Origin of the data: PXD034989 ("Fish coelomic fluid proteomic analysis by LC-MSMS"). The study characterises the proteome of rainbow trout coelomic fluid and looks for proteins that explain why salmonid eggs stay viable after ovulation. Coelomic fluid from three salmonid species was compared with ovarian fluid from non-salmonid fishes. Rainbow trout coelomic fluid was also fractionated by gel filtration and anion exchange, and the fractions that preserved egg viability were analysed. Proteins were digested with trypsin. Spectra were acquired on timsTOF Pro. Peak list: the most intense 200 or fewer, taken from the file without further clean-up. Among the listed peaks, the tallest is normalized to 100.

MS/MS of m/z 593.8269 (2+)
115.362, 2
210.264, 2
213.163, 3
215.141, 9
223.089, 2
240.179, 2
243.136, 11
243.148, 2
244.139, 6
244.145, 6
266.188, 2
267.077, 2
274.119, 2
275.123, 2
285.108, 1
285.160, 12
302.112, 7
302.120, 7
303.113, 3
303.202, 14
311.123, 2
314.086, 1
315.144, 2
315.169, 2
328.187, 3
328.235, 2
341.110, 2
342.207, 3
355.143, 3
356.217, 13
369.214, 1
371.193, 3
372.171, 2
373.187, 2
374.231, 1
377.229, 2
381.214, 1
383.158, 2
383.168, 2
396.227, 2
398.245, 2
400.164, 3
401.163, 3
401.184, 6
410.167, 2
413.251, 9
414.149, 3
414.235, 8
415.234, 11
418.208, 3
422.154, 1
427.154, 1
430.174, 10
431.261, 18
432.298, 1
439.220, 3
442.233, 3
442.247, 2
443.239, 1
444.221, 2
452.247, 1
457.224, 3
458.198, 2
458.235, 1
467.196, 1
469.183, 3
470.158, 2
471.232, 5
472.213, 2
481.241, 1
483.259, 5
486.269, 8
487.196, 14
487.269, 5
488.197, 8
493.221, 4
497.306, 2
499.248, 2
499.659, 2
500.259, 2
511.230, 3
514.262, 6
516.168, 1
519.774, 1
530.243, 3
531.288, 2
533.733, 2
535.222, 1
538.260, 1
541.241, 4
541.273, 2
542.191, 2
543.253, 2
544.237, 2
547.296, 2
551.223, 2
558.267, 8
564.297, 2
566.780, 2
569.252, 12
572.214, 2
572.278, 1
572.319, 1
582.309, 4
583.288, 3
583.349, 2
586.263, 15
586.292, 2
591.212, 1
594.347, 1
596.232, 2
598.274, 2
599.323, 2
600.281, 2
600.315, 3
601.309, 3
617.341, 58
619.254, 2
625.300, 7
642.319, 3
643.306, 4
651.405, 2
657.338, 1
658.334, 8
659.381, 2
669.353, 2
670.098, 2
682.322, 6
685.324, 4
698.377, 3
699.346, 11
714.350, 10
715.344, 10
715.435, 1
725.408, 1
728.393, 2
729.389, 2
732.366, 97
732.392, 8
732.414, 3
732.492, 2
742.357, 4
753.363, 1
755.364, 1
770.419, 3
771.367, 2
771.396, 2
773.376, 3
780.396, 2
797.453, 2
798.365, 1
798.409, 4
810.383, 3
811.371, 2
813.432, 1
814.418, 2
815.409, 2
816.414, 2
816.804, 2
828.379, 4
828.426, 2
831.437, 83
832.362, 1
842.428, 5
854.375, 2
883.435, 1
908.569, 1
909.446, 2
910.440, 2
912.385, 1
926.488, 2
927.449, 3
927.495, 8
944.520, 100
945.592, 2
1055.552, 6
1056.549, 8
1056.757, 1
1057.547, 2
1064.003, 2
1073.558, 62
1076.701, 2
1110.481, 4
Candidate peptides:
  IELVDWQGVK 0.99
Modifications: none
Monoisotopic mass: 1185.6394 Da
Precursor error: -0.1 ppm
Matched intensity: 57%
Backbone bonds with an ion: 7 of 9
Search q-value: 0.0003
Source protein: Fibrinogen gamma chain (fgg, A0A8D0CT84)
Assigned peaks:
  944.520 y8
  732.366 y6
  831.437 y7
  1073.558 y9
  617.341 y5
  431.261 y4
  303.202 y3
  487.196 int. DWQG
  356.217 b3
  243.136 b2
  714.350 y6-H2O
  715.344 y6-NH3
  430.174 int. DWQ
  215.141 a2
  413.251 y4-H2O
  488.197 int. DWQG iso1
  414.235 y4-NH3
  927.495 y8-NH3
  302.112 int. DW
  401.184 int. VDW
  514.262 int. LVDW
  1055.552 y9-H2O
  471.232 int. WQGV
  600.315 y5-NH3
  328.187 int. LVD
  315.144 int. WQ
  274.119 int. DW-CO
  813.432 y7-H2O